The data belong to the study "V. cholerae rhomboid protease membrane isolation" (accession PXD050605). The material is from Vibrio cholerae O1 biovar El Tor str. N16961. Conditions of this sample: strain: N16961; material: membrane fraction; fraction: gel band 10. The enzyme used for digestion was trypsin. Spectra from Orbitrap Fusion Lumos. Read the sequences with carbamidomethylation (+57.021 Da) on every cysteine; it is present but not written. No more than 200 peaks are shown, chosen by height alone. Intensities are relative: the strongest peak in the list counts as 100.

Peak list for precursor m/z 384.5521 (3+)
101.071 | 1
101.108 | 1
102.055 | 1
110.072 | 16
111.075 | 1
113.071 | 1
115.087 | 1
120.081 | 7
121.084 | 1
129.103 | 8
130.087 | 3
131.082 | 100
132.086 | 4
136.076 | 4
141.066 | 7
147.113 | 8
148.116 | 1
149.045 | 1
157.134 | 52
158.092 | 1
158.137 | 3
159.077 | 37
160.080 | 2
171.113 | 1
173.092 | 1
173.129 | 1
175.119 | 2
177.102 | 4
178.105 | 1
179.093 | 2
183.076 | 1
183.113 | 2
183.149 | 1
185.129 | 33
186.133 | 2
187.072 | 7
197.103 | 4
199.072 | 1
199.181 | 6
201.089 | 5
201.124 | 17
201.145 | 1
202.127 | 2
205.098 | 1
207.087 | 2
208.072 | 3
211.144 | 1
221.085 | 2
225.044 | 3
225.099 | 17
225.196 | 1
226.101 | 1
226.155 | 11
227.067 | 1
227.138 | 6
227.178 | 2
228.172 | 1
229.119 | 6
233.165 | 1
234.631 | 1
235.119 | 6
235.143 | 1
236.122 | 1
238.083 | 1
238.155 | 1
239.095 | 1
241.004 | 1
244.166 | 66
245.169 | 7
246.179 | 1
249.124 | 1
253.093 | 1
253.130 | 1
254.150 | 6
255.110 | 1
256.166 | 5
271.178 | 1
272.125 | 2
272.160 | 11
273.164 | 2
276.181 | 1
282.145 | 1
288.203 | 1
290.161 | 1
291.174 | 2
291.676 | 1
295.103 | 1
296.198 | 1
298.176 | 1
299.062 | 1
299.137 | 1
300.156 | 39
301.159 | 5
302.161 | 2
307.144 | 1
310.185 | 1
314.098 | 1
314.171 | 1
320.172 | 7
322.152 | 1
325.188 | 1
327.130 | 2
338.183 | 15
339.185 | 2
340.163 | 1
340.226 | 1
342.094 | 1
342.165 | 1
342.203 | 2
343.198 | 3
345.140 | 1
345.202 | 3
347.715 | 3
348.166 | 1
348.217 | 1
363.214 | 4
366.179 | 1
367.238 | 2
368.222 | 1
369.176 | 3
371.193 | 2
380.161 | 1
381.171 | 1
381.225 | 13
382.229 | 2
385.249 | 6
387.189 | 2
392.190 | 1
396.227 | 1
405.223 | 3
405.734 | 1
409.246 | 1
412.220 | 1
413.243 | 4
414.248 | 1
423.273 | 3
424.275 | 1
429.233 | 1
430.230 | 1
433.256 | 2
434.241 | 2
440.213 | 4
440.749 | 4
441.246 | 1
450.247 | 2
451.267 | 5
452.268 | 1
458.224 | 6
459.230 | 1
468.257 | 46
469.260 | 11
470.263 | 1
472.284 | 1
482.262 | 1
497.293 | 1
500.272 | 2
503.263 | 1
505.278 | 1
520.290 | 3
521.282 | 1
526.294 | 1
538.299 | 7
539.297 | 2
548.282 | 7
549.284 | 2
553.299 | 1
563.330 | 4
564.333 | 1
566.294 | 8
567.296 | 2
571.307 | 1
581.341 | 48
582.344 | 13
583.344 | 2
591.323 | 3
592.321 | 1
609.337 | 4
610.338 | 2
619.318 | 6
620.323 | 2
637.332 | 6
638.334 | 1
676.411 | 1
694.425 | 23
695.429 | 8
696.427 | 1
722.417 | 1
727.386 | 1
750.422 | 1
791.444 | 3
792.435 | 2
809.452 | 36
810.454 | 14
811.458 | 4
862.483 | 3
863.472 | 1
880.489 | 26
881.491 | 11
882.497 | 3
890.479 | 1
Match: SALADLLSHPK
Estimated confidence: 0.99
Precursor mass error: -0.1 ppm | Share of listed intensity explained: 82% | Backbone bonds with an ion: 9 of 10 | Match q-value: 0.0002 | Species: Vibrio cholerae | Measured neutral mass: 1150.634 Da
Assigned peaks:
a2	131.082
y2	244.166
internal-AL-CO	157.134
y5	581.341
y4	468.257
internal-LAD	300.156
b2	159.077
y7	809.452
internal-AL	185.129
y8	880.489
y6	694.425
internal-LS	201.124
internal-SH	225.099
immonium H	110.072
internal-LSH	338.183
y7 isotope	810.454
y5 isotope	582.344
y3	381.225
y2-H2O	226.155
b3	272.160
y4 isotope	469.260
y8 isotope	881.491
y1	147.113
y6 isotope	695.429
y1-H2O	129.103
internal-LSH-H2O	320.172
y2 isotope	245.169
b2-H2O	141.066
internal-AD	187.072
b5	458.224
b3-H2O	254.150
y2-NH3	227.138
internal-HP	235.119
internal-DL	229.119
internal-ALA	256.166
internal-LAD isotope	301.159
internal-LLSH	451.267
b5-H2O	440.213
a2 isotope	132.086
internal-SH-CO	197.103
y3-H2O	363.214
y8++	440.749
y5-H2O	563.330
internal-LADL	413.243
y7 2nd isotope	811.458
y6++	347.715
internal-AL-CO isotope	158.137
y1-NH3	130.087
y7-H2O	791.444
b4	343.198
y8-H2O	862.483
y8 2nd isotope	882.497
internal-ALAD	371.193
y5 2nd isotope	583.344
internal-LSH isotope	339.185
internal-LAD 2nd isotope	302.161
y4-H2O	450.247
b2 isotope	160.080
internal-DLL	342.203
y5++	291.174
y3 isotope	382.229
internal-SH-H2O	207.087
internal-AL isotope	186.133
internal-LS-H2O	183.113
internal-LS isotope	202.127
b3 isotope	273.164
y4 2nd isotope	470.263
b4-H2O	325.188
y6++ isotope	348.217
internal-LLSH isotope	452.268
internal-SH isotope	226.101
y6 2nd isotope	696.427
y6-H2O	676.411
b5 isotope	459.230
internal-SHP	322.152
b6-H2O	553.299
a5	430.230
y4++	234.631
internal-DLLS	429.233
b6	571.307
y5-H2O isotope	564.333
internal-LS-CO	173.129
y9++	497.293
immonium H isotope	111.075
immonium K	101.108
b9-H2O	890.479
internal-LADL isotope	414.248
y1 isotope	148.116
y5++ isotope	291.676
internal-HP isotope	236.122
y7-H2O++	396.227